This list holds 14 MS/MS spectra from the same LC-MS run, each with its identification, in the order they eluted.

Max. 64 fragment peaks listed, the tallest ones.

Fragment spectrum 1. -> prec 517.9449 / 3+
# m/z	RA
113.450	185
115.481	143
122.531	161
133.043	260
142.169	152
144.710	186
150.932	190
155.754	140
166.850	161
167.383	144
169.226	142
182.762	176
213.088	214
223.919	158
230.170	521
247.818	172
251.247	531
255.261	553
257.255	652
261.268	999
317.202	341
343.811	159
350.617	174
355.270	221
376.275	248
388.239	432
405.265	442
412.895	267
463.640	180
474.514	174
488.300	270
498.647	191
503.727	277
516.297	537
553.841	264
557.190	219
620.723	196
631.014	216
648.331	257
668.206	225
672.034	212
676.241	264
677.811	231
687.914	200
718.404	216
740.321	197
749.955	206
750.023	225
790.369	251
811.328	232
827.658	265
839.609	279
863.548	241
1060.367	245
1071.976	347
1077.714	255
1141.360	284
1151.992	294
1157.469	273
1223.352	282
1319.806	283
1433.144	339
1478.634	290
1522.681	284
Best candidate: [TMT6plex]-SAQC[Carbamidomethyl]NPTSTK[TMT6plex] (0.90)
Modified residues: a TMT 6/10/11-plex tag on the N-terminus, carbamidomethylation on C4 and a TMT 6/10/11-plex tag on K10
Calculated mass: 1550.8128 Da
Precursor error: +0.0 ppm
Backbone bonds with an ion: 5 of 9
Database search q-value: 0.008
Protein: Uncharacterized protein (MGAL_10B014293, A0A8B6FVG8)
Marked peaks:
y1: 376.275
b1: 317.202
b2: 388.239
b3: 516.297
b5: 790.369
a3: 488.300
imm C(cam): 133.043
tag ion: 230.170

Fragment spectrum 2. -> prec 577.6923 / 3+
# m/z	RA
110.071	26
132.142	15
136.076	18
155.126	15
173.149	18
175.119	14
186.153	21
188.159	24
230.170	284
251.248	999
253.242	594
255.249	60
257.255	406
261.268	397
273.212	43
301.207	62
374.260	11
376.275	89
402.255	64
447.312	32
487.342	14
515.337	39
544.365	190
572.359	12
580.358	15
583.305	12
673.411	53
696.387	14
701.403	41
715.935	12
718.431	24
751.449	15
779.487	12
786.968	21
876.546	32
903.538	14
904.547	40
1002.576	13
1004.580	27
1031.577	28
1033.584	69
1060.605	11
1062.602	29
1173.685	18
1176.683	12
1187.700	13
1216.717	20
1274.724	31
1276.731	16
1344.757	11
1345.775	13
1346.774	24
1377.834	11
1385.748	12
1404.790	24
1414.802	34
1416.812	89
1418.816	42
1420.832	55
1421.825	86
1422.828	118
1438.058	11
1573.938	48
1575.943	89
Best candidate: [TMT6plex]-ATIGEK[TMT6plex]EPAK[TMT6plex] (0.99)
Modified residues: a TMT 6/10/11-plex tag on the N-terminus, a TMT 6/10/11-plex tag on K6 and a TMT 6/10/11-plex tag on K10
Calculated mass: 1730.0547 Da
Precursor error: +0.2 ppm
Backbone bonds with an ion: 9 of 9
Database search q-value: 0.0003
Marked peaks:
y1: 376.275
y2: 447.312
y3: 544.365
y4: 673.411
y6^2: 580.358
y9^2: 715.935
b1: 301.207
b2: 402.255
b3: 515.337
b4: 572.359
b5: 701.403
b7: 1187.700
a1: 273.212
a2: 374.260
a3: 487.342
tag ion: 230.170

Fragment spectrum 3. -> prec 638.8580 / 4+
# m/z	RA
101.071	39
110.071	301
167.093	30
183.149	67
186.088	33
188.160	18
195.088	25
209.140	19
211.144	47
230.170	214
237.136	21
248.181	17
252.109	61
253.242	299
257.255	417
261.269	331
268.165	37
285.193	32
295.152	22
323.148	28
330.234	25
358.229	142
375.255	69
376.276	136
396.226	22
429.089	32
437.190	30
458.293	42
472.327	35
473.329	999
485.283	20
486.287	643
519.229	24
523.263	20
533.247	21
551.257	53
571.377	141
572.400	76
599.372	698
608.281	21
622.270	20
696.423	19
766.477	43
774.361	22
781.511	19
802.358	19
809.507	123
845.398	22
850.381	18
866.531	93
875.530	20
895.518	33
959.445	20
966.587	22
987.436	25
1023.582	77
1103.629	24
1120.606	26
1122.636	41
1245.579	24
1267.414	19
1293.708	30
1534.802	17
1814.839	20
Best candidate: [TMT6plex]-QQIPLGQNAGGHVQEGHVPK[TMT6plex] (0.99)
Modified residues: a TMT 6/10/11-plex tag on the N-terminus and a TMT 6/10/11-plex tag on K20
Calculated mass: 2551.4025 Da
Precursor error: +0.2 ppm
Backbone bonds with an ion: 13 of 19
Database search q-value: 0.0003
Protein: Golgi apparatus protein 1 (MGAL_10B091160, A0A8B6HJY5)
Marked peaks:
y1: 376.276
y2: 473.329
y3: 572.400
y5: 766.477
y6: 895.518
y7: 1023.582
b1: 358.229
b2: 486.287
b3: 599.372
b4: 696.423
b5: 809.507
b6: 866.531
b11: 1293.708
a1: 330.234
a2: 458.293
a3: 571.377
a5: 781.511
internal GH-CO: 167.093
internal IP-CO: 183.149
internal GQ: 186.088
internal GH: 195.088
internal HV-CO: 209.140
internal IP: 211.144
internal HV: 237.136
internal GGH: 252.109
internal PLG: 268.165
internal AGGH: 323.148
internal PLGQ: 396.226
imm Q: 101.071
imm H: 110.071
tag ion: 230.170

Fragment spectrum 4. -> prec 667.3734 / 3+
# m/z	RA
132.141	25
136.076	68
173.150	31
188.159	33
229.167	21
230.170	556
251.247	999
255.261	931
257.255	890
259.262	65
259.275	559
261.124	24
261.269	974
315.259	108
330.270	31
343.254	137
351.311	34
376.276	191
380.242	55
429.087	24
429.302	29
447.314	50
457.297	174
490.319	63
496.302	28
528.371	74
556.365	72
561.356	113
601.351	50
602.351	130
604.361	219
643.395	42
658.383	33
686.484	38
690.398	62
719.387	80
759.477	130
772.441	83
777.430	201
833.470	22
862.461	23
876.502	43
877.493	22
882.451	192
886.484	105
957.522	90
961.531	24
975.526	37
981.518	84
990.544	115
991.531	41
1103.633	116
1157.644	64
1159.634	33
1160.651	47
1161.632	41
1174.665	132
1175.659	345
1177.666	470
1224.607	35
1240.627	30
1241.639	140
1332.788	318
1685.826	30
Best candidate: [TMT6plex]-GK[TMT6plex]DPYVYDNNK[TMT6plex] (0.90)
Modified residues: a TMT 6/10/11-plex tag on the N-terminus, a TMT 6/10/11-plex tag on K2 and a TMT 6/10/11-plex tag on K11
Calculated mass: 1999.0983 Da
Precursor error: +0.0 ppm
Backbone bonds with an ion: 7 of 10
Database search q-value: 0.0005
Marked peaks:
y1: 376.276
y2: 490.319
y3: 604.361
y4: 719.387
y5: 882.451
y6: 981.518
y8: 1241.639
b3: 759.477
b3^2: 380.242
y8-NH3: 1224.607
imm Y: 136.076
tag ion: 230.170
Apparently also in the isolation window: [TMT6plex]-LNVSENAK[TMT6plex] (2+), giving y2 447.314, b2 457.297, b3 556.365, y3 561.356, b4 643.395, y4 690.398, b5 772.441, y5 777.430, y6 876.502, b6 886.484, b7 957.522, y7 990.544

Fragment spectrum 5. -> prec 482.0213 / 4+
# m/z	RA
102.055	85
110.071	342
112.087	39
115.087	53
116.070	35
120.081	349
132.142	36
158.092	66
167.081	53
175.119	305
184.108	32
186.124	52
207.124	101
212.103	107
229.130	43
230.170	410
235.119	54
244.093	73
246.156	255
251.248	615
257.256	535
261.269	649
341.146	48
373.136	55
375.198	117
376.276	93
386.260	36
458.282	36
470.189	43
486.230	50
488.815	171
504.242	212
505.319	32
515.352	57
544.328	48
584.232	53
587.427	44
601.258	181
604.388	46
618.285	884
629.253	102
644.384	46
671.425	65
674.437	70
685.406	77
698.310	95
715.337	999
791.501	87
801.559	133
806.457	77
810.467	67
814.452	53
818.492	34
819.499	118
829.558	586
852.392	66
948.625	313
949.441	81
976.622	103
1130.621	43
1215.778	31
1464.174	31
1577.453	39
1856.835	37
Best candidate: [TMT6plex]-K[TMT6plex]IEFPHPNEEAR (0.99)
Modified residues: a TMT 6/10/11-plex tag on the N-terminus and a TMT 6/10/11-plex tag on K1
Calculated mass: 1924.0572 Da
Precursor error: -0.6 ppm
Backbone bonds with an ion: 10 of 11
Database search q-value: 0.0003
Protein: 26S proteasome regulatory subunit T5 (MGAL_10B045249, A0A8B6BI87)
Marked peaks:
y1: 175.119
y2: 246.156
y3: 375.198
y4: 504.242
y5: 618.285
y6: 715.337
y7: 852.392
y8: 949.441
b1: 587.427
b3: 829.558
b4: 976.622
b4^2: 488.815
y1-NH3: 158.092
y2-NH3: 229.130
y4-H2O: 486.230
y5-NH3: 601.258
y6-NH3: 698.310
a3: 801.559
a4: 948.625
internal PN-CO: 184.108
internal PH-CO: 207.124
internal PN: 212.103
internal PH: 235.119
internal NE: 244.093
internal PNE: 341.146
internal NEE: 373.136
internal PNEE: 470.189
imm E: 102.055
imm H: 110.071
imm R-NH3: 112.087
imm F: 120.081
tag ion: 230.170

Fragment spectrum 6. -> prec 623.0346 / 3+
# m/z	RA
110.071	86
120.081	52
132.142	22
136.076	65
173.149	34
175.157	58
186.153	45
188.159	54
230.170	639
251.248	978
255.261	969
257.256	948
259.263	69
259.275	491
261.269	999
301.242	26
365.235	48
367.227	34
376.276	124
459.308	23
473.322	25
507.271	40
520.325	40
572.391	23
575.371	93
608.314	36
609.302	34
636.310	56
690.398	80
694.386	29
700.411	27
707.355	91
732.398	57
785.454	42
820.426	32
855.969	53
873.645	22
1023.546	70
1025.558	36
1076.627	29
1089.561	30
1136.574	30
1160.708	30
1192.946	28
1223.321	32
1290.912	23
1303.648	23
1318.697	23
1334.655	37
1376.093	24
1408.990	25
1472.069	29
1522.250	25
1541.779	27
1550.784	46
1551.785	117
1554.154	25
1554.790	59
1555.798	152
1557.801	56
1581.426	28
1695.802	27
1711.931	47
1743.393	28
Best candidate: [TMT6plex]-YNEALK[TMT6plex]DAQK[TMT6plex] (0.90)
Modified residues: a TMT 6/10/11-plex tag on the N-terminus, a TMT 6/10/11-plex tag on K6 and a TMT 6/10/11-plex tag on K10
Calculated mass: 1866.0819 Da
Precursor error: +0.0 ppm
Backbone bonds with an ion: 6 of 9
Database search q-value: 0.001
Protein: Fatty acid amide hydrolase 2 (MGAL_10B065968, A0A8B6C851)
Marked peaks:
y1: 376.276
y3: 575.371
y4: 690.398
b2: 507.271
b3: 636.310
b4: 707.355
a1: 365.235
imm Y: 136.076
tag ion: 230.170

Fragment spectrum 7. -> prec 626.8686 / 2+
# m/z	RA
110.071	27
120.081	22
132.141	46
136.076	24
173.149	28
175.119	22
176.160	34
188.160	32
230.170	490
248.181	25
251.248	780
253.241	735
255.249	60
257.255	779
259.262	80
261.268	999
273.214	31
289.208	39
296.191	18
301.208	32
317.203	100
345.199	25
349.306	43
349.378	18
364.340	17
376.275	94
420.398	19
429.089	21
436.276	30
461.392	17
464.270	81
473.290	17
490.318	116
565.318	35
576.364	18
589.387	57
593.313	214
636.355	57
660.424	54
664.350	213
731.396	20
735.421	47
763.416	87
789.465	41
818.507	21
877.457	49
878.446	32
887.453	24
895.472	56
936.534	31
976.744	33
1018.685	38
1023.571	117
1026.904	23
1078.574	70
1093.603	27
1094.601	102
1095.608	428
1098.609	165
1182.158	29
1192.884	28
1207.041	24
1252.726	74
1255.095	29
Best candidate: [TMT6plex]-SFEAVNK[TMT6plex] (0.99)
Modified residues: a TMT 6/10/11-plex tag on the N-terminus and a TMT 6/10/11-plex tag on K7
Calculated mass: 1251.7229 Da
Precursor error: -0.2 ppm
Backbone bonds with an ion: 6 of 6
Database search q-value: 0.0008
Protein: DnaJ homolog subfamily C member 8 (MGAL_10B017801, A0A8B6E415)
Marked peaks:
y1: 376.275
y2: 490.318
y3: 589.387
y4: 660.424
y5: 789.465
y6: 936.534
b1: 317.203
b2: 464.270
b3: 593.313
b4: 664.350
b5: 763.416
b6: 877.457
y2-NH3: 473.290
a1: 289.208
a2: 436.276
a3: 565.318
a4: 636.355
a5: 735.421
precursor: 1252.726
imm F: 120.081
tag ion: 230.170

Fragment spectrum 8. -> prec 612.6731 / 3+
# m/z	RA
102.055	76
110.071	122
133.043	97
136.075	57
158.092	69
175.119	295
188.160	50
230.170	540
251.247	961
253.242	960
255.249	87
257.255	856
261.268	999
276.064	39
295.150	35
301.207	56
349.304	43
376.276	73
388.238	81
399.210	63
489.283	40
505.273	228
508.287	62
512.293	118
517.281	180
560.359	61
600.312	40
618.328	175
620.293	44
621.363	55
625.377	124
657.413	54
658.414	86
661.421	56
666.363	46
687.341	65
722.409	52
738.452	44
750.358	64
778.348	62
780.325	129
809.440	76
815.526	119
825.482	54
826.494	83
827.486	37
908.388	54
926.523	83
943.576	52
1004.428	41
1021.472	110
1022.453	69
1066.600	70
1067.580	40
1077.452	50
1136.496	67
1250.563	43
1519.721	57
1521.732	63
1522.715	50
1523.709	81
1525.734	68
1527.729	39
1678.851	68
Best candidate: [TMT6plex]-K[TMT6plex]LDQLC[Carbamidomethyl]DATSAR (0.90)
Modified residues: a TMT 6/10/11-plex tag on the N-terminus, a TMT 6/10/11-plex tag on K1 and carbamidomethylation on C6
Calculated mass: 1834.9977 Da
Precursor error: -0.1 ppm
Backbone bonds with an ion: 7 of 11
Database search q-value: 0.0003
Marked peaks:
y1: 175.119
y5: 505.273
y6: 620.293
y7: 780.325
y9: 1021.472
y10: 1136.496
b3: 815.526
b4: 943.576
b7^2: 666.363
y1-NH3: 158.092
y9-NH3: 1004.428
imm C(cam): 133.043
tag ion: 230.170

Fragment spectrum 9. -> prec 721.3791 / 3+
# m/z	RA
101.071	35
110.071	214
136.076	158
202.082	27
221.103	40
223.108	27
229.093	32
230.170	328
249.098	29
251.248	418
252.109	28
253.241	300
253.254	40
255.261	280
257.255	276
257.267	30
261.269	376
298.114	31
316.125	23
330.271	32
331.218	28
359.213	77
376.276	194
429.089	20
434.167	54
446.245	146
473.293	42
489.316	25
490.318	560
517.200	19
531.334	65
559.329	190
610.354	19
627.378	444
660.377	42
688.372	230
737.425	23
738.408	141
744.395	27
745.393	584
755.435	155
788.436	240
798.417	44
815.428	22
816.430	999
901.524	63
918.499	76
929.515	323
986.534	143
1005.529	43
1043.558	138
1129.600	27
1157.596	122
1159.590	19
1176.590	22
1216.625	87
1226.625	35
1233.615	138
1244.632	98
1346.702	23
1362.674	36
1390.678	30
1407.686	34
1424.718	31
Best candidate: [TMT6plex]-ESIEGAIGGNSYQHNK[TMT6plex] (0.99)
Modified residues: a TMT 6/10/11-plex tag on the N-terminus and a TMT 6/10/11-plex tag on K16
Calculated mass: 2161.1169 Da
Precursor error: -0.7 ppm
Backbone bonds with an ion: 15 of 15
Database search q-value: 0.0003
Protein: Dynein light chain Tctex-type 1 (MGAL_10B064678, A0A8B6CNS6)
Marked peaks:
y1: 376.276
y2: 490.318
y3: 627.378
y4: 755.435
y5: 918.499
y6: 1005.529
y8: 1176.590
y9: 1233.615
y10: 1346.702
b1: 359.213
b2: 446.245
b3: 559.329
b4: 688.372
b5: 745.393
b6: 816.430
b7: 929.515
b8: 986.534
b9: 1043.558
b10: 1157.596
b11: 1244.632
b12: 1407.686
y2-NH3: 473.293
y3-NH3: 610.354
y4-H2O: 737.425
y4-NH3: 738.408
b6-H2O: 798.417
b11-H2O: 1226.625
b12-NH3: 1390.678
a1: 331.218
a3: 531.334
a4: 660.377
a6: 788.436
a7: 901.524
a10: 1129.600
internal NS: 202.082
internal GGN: 229.093
internal HN: 252.109
internal GGNS: 316.125
imm Q: 101.071
imm H: 110.071
imm Y: 136.076
tag ion: 230.170

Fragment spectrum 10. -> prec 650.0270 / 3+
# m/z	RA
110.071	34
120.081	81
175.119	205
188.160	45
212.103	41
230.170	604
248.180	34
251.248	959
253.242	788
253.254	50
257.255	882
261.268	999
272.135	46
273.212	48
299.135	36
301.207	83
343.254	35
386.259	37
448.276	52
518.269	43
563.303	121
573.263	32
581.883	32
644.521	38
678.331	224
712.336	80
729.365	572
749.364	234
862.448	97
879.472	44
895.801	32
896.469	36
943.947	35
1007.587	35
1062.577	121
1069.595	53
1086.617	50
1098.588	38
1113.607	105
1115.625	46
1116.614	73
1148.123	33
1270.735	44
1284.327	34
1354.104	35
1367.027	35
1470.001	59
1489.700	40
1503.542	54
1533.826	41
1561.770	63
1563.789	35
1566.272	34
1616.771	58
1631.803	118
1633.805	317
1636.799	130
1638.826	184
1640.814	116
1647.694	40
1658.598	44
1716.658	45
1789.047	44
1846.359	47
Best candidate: [TMT6plex]-AFDDALK[TMT6plex]PNSAANR (0.99)
Modified residues: a TMT 6/10/11-plex tag on the N-terminus and a TMT 6/10/11-plex tag on K7
Calculated mass: 1947.0580 Da
Precursor error: +0.6 ppm
Backbone bonds with an ion: 9 of 13
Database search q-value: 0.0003
Protein: WAPL domain-containing protein (MGAL_10B043489, A0A8B6F3G6)
Marked peaks:
y1: 175.119
y5: 518.269
y7: 729.365
y8: 1086.617
y10: 1270.735
b1: 301.207
b2: 448.276
b3: 563.303
b4: 678.331
b5: 749.364
b6: 862.448
y2-NH3: 272.135
y7-NH3: 712.336
y8-NH3: 1069.595
a1: 273.212
internal PNS: 299.135
imm F: 120.081
tag ion: 230.170

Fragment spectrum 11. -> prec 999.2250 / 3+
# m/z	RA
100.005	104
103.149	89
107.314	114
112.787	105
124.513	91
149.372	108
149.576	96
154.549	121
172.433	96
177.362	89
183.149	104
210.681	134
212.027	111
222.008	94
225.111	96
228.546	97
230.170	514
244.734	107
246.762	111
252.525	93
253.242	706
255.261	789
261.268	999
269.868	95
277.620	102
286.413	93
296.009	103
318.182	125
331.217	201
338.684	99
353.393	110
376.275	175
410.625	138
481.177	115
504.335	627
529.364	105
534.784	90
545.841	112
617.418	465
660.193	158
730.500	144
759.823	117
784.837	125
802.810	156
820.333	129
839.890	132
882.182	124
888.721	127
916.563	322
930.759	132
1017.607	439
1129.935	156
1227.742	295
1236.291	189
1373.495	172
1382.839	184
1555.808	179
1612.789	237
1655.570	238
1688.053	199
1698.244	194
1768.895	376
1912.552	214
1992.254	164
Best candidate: [TMT6plex]-TLSNSK[TMT6plex]DEGTYNPITGELIGAK[TMT6plex] (0.90)
Modified residues: a TMT 6/10/11-plex tag on the N-terminus, a TMT 6/10/11-plex tag on K6 and a TMT 6/10/11-plex tag on K22
Calculated mass: 2994.6482 Da
Precursor error: +1.7 ppm
Backbone bonds with an ion: 8 of 21
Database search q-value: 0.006
Marked peaks:
y1: 376.275
y3: 504.335
y4: 617.418
y5: 730.500
y7: 916.563
y8: 1017.607
y10: 1227.742
b1: 331.217
b12: 1768.895
tag ion: 230.170

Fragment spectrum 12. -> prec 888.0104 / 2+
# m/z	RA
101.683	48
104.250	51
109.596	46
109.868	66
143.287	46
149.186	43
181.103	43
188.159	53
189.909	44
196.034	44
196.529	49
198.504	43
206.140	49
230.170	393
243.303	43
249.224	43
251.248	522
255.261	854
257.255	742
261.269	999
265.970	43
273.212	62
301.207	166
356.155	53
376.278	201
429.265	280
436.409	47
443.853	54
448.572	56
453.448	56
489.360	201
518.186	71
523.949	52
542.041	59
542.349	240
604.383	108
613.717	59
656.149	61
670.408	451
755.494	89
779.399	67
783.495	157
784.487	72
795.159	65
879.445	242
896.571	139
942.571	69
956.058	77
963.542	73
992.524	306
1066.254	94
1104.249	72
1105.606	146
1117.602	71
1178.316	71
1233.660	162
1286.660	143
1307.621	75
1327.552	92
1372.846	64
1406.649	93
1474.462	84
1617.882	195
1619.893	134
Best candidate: [TMT6plex]-AQLQILC[Carbamidomethyl]DDLK[TMT6plex] (0.99)
Modified residues: a TMT 6/10/11-plex tag on the N-terminus, carbamidomethylation on C7 and a TMT 6/10/11-plex tag on K11
Calculated mass: 1774.0065 Da
Precursor error: -0.1 ppm
Backbone bonds with an ion: 9 of 10
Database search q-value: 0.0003
Marked peaks:
y1: 376.278
y2: 489.360
y3: 604.383
y5: 879.445
y6: 992.524
y7: 1105.606
y8: 1233.660
b1: 301.207
b2: 429.265
b3: 542.349
b4: 670.408
b5: 783.495
b6: 896.571
b9: 1286.660
a1: 273.212
a5: 755.494
tag ion: 230.170

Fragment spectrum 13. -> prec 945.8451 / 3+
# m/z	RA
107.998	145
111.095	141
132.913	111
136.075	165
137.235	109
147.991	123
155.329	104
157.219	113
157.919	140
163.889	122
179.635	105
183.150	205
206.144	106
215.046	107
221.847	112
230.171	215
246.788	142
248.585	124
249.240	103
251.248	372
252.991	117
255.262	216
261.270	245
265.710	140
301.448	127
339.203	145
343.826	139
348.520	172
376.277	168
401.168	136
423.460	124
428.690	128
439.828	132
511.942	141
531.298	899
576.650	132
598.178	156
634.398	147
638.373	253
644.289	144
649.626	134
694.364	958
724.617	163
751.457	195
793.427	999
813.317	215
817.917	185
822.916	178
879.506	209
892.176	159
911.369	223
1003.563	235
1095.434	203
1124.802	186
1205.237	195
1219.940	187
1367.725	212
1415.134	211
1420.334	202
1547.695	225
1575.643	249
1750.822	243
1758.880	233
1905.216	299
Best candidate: [TMT6plex]-SVDYVPLQPTSDPTLNQIFDK[TMT6plex] (0.90)
Modified residues: a TMT 6/10/11-plex tag on the N-terminus and a TMT 6/10/11-plex tag on K21
Calculated mass: 2834.5108 Da
Precursor error: +1.0 ppm
Backbone bonds with an ion: 8 of 20
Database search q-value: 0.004
Protein: Uncharacterized protein (MGAL_10B048345, A0A8B6EE40)
Marked peaks:
y1: 376.277
y3: 638.373
y4: 751.457
y5: 879.506
b3: 531.298
b4: 694.364
b5: 793.427
b7: 1003.563
internal PLQ: 339.203
internal PTSD: 401.168
imm Y: 136.075
tag ion: 230.171

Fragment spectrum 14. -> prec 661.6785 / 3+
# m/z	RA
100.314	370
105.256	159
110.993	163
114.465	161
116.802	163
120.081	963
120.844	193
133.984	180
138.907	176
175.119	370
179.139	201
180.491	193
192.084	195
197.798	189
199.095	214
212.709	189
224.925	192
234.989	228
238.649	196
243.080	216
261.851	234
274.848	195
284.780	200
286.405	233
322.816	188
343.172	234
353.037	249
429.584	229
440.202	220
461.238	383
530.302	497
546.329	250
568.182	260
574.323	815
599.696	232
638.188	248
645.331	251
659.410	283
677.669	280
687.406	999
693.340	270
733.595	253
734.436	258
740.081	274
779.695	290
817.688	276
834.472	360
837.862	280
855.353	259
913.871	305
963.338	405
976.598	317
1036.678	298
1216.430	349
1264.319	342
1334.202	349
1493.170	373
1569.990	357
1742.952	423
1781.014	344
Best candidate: [TMT6plex]-AC[Carbamidomethyl]IIFFDEIDAVGGAR (0.90)
Modified residues: a TMT 6/10/11-plex tag on the N-terminus and carbamidomethylation on C2
Calculated mass: 1982.0134 Da
Precursor error: +0.1 ppm
Backbone bonds with an ion: 7 of 15
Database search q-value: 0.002
Protein: 26S proteasome regulatory subunit 7 (MGAL_10B022921, A0A8B6D816)
Marked peaks:
y1: 175.119
y6: 530.302
y7: 645.331
b2: 461.238
b3: 574.323
b4: 687.406
b5: 834.472
y4-NH3: 343.172
a3: 546.329
a4: 659.410
imm F: 120.081

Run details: The sample material stems from Mytilus galloprovincialis. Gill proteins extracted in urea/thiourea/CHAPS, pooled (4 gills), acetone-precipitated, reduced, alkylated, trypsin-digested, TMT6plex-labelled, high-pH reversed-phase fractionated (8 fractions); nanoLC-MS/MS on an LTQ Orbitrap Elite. The sample: run type: fraction series; material: gills; mixed conditions: control, solvent control (acetone) and TDCPP 10 µg/L at 7 and 28 days; extract: high pH reversed-phase peptide fraction; fraction: fraction 5. Cleaved with trypsin. For these measurements the instrument was LTQ Orbitrap Elite.